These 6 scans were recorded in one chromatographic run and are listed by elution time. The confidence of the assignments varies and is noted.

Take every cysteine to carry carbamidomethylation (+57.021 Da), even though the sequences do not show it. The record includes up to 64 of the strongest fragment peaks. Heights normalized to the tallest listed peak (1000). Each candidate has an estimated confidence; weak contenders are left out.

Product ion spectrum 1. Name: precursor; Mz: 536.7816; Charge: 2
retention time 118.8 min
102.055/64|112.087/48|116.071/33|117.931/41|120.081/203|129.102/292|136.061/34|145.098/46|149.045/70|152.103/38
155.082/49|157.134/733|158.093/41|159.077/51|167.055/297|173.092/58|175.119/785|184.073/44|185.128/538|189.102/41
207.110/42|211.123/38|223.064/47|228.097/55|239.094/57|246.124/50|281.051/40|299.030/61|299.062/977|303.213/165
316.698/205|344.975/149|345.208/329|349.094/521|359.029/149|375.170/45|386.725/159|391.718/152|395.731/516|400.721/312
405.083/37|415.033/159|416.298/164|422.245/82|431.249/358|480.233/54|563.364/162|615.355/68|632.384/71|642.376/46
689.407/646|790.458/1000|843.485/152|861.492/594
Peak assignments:
* 112.087 = immonium R-NH3
* 120.081 = immonium F
* 145.098 = internal AT-CO
* 155.082 = internal AT-H2O
* 157.134 = a2
* 158.093 = y1-NH3
* 159.077 = internal TG
* 173.092 = internal AT
* 175.119 = y1
* 185.128 = b2
* 303.213 = y2
* 316.698 = y5-H3PO4++
* 345.208 = y6-H3PO4++
* 395.731 = y7-H3PO4++
* 416.298 = y3
* 431.249 = y8-H3PO4++
* 480.233 = y8++
* 563.364 = y4
* 632.384 = y5-H3PO4
* 689.407 = y6-H3PO4
* 790.458 = y7-H3PO4
* 861.492 = y8-H3PO4
Possible identities:
  IATGS(+79.97)FLKR, very high, 99%
PTMs: phosphorylation on S5 | Formula: C45H78N13O15P | Calculated monoisotopic mass: 1071.5478 Da | Precursor error: +0.8 ppm | Explained intensity: 61% | From protein: Bifunctional phosphoribosylaminoimidazole carboxylase/phosphoribosylaminoimidazole succinocarboxamide synthetase (PAICS, P22234) | Observed mass: 1071.549 Da

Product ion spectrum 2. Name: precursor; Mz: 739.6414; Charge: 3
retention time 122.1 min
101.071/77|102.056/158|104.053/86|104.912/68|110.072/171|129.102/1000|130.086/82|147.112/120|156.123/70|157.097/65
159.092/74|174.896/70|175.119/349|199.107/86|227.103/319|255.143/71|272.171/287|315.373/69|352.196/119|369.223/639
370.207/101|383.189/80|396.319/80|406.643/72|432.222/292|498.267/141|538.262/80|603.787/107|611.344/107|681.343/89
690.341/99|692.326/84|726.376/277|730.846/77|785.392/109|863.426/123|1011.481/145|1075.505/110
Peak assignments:
* 102.056 = immonium E
* 104.053 = immonium M
* 110.072 = immonium H
* 175.119 = y1
* 199.107 = internal PE-CO
* 227.103 = internal PE
* 255.143 = y2-NH3
* 272.171 = y2
* 352.196 = y3-NH3
* 369.223 = y3
* 370.207 = b4-H3PO4
* 432.222 = y7++
* 498.267 = y4
* 538.262 = y9++
* 603.787 = y10++
* 611.344 = y5
* 726.376 = y6
* 863.426 = y7
* 1075.505 = y9
Possible identities:
  KTAS(+79.97)PEDSDMPDHDLEPPR, moderate, 80%
  KTASPEDS(+79.97)DMPDHDLEPPR, very low, 10%
  KT(+79.97)ASPEDSDMPDHDLEPPR, very low, 5%
From protein: E3 ubiquitin-protein ligase UBR5 (UBR5, O95071) | Observed mass: 2215.902 Da

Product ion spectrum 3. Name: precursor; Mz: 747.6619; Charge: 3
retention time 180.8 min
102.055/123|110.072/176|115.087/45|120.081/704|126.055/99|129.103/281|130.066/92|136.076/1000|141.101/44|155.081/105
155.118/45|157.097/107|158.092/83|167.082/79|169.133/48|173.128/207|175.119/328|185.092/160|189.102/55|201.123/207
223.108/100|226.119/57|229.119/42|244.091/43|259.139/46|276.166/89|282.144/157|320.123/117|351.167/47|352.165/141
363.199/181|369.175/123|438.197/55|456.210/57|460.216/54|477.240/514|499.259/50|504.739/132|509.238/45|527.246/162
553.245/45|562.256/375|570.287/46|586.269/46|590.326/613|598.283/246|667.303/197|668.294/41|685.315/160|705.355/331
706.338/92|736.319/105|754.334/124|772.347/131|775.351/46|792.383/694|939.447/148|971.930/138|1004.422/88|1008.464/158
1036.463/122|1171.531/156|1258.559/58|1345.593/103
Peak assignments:
* 120.081 = immonium F
* 136.076 = immonium Y
* 157.097 = internal SP-CO
* 158.092 = y1-NH3
* 167.082 = internal SP-H2O
* 173.128 = a2
* 175.119 = y1
* 185.092 = internal SP
* 201.123 = b2
* 229.119 = internal DL
* 259.139 = y2-NH3
* 276.166 = y2
* 282.144 = internal SPP
* 363.199 = y3
* 369.175 = internal SPPS
* 456.210 = internal PPSSS
* 460.216 = y4-NH3
* 477.240 = y4
* 504.739 = y9-H3PO4++
* 527.246 = internal PPSSSA
* 586.269 = y10-H3PO4++
* 590.326 = y5
* 705.355 = y6
* 775.351 = y7-NH3
* 792.383 = y7
* 939.447 = y8
* 1008.464 = y9-H3PO4
* 1171.531 = y10-H3PO4
* 1258.559 = y11-H3PO4
* 1345.593 = y12-H3PO4
Possible identities:
  LSPPSSSAASSYS(+79.97)FSDLNSTR, very high, 98%
PTMs: phosphorylation on S13 | Formula: C91H142N25O39P | Calculated monoisotopic mass: 2239.9634 Da | Precursor error: +0.2 ppm | Explained intensity: 65% | From protein: Emerin (EMD, P50402) | Observed mass: 2239.964 Da

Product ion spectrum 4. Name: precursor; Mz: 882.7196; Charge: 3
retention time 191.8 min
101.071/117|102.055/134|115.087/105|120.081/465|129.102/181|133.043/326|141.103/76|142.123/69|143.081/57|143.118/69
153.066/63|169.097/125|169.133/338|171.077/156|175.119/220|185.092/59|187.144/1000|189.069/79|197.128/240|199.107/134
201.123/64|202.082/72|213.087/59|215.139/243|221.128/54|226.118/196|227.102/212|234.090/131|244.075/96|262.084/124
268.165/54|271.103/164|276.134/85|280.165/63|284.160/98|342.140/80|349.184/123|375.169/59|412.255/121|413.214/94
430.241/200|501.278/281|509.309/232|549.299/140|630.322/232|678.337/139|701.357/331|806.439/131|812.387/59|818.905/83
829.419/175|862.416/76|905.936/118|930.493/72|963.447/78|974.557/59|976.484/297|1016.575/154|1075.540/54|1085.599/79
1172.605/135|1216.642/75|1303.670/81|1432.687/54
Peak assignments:
* 102.055 = immonium E
* 120.081 = immonium F
* 133.043 = immonium C(cam)
* 175.119 = y1
* 187.144 = a2
* 197.128 = b2-H2O
* 215.139 = b2
* 349.184 = y3
* 375.169 = b3
* 430.241 = y4-H2O
* 549.299 = y5
* 678.337 = y6
* 806.439 = y7
* 818.905 = y15-H3PO4++
* 862.416 = y16-H3PO4++
* 905.936 = y17-H3PO4++
* 963.447 = y18-H3PO4++
* 1016.575 = y9
* 1085.599 = y10-H3PO4
* 1216.642 = y11-H3PO4
* 1303.670 = y12-H3PO4
Possible identities:
  TICTFDSSGFESMS(+79.97)PIKETVSSR, very high, 98%
PTMs: phosphorylation on S14 | Formula: C108H173N28O43PS2 | Calculated monoisotopic mass: 2645.1390 Da | Precursor error: -0.8 ppm | Explained intensity: 44% | From protein: Cell division cycle-associated protein 2 (CDCA2, Q69YH5) | Observed mass: 2645.137 Da

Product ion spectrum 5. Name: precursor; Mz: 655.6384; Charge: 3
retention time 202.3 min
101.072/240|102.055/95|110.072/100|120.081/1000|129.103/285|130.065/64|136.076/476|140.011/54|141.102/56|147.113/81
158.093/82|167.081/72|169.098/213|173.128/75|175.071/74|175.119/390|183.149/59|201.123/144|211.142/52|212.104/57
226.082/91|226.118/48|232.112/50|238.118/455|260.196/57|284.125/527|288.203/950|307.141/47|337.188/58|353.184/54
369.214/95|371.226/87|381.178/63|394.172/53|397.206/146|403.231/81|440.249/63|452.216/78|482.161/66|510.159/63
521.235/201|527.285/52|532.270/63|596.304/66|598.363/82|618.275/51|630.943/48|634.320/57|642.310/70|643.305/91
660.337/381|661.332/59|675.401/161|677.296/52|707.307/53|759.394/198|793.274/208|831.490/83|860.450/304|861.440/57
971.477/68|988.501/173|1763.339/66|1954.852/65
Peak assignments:
* 101.072 = immonium Q
* 102.055 = immonium E
* 158.093 = y1-NH3
* 175.071 = b2
* 175.119 = y1
* 284.125 = internal PAD
* 288.203 = y2
* 337.188 = internal PAPA
* 397.206 = internal PADI
* 403.231 = y3
* 452.216 = internal PAPAD
* 482.161 = a5
* 510.159 = b5
* 532.270 = y4
* 596.304 = internal PADIAQ
* 642.310 = y5-H2O
* 643.305 = y5-NH3
* 660.337 = y5
* 759.394 = y6
* 793.274 = b8
* 860.450 = y7
* 971.477 = y8-NH3
* 988.501 = y8
Possible identities:
  SSS(+79.97)PAPADIAQTVQEDLR, high, 95%
PTMs: phosphorylation on S3 | Formula: C78H130N23O34P | Calculated monoisotopic mass: 1963.8888 Da | Precursor error: +2.3 ppm | Explained intensity: 47% | From protein: Ras GTPase-activating protein-binding protein 1 (G3BP1, Q13283) | Observed mass: 1963.893 Da

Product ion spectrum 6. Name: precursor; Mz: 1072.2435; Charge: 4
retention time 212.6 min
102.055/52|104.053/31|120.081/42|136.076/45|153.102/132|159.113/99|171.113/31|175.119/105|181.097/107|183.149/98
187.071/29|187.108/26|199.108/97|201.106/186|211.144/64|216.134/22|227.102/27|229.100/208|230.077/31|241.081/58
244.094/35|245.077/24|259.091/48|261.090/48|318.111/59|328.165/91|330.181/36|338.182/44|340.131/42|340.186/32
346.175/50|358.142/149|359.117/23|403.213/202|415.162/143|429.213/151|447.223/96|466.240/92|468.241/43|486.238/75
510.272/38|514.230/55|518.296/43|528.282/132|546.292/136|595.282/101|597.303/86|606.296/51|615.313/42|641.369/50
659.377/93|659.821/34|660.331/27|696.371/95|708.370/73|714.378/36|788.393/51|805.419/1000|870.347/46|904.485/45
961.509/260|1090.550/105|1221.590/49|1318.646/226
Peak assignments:
* 102.055 = immonium E
* 104.053 = immonium M
* 120.081 = immonium F
* 136.076 = immonium Y
* 159.113 = a2
* 171.113 = internal PT-CO
* 175.119 = y1
* 181.097 = internal PT-H2O
* 183.149 = internal IP-CO
* 187.071 = internal EG
* 187.108 = b2
* 199.108 = internal PT
* 201.106 = internal PM-CO
* 211.144 = internal IP
* 227.102 = internal PE
* 229.100 = internal PM
* 230.077 = internal DN
* 241.081 = internal EE-H2O
* 244.094 = internal NE
* 259.091 = internal EE
* 261.090 = internal ME
* 318.111 = internal MEG
* 338.182 = y2
* 340.131 = internal EPM-H2O
* 340.186 = internal IPE
* 346.175 = y5-NH3++
* 358.142 = internal EPM
* 359.117 = internal DNE
* 403.213 = y6++
* 415.162 = internal PMEG
* 447.223 = internal PTFT
* 466.240 = y3
* 468.241 = internal PLEQ
* 514.230 = internal PMEGV
* 546.292 = internal PTFTV
* 595.282 = y4
* 615.313 = b6-H2O
* 659.377 = internal PTFTVI
* 659.821 = y11++
* 708.370 = y5
* 714.378 = b7-H2O
* 788.393 = y6-NH3
* 805.419 = y6
* 904.485 = y7
* 961.509 = y8
* 1090.550 = y9
* 1221.590 = y10
* 1318.646 = y11
Possible identities:
  SVPTFTVIPEGPRS(+79.97)PS(+79.97)PLMVVDNEEEPMEGVPLEQYR, very low, 35%
  SVPT(+79.97)FTVIPEGPRSPS(+79.97)PLMVVDNEEEPMEGVPLEQYR, very low, 15%
  SVPT(+79.97)FTVIPEGPRS(+79.97)PSPLMVVDNEEEPMEGVPLEQYR, very low, 15%
  SVPTFT(+79.97)VIPEGPRSPS(+79.97)PLMVVDNEEEPMEGVPLEQYR, very low, 10%
Observed mass: 4284.945 Da

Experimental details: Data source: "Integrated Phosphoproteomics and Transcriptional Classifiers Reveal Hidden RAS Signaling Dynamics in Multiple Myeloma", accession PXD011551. This one is from Homo sapiens. Sample details: health: multiple myeloma; strain: MM.1S; extract: phosphopeptide enrichment (Fe3+-IMAC). Protein digestion was performed with trypsin. Fragmentation: HCD; instrument: Q Exactive Plus.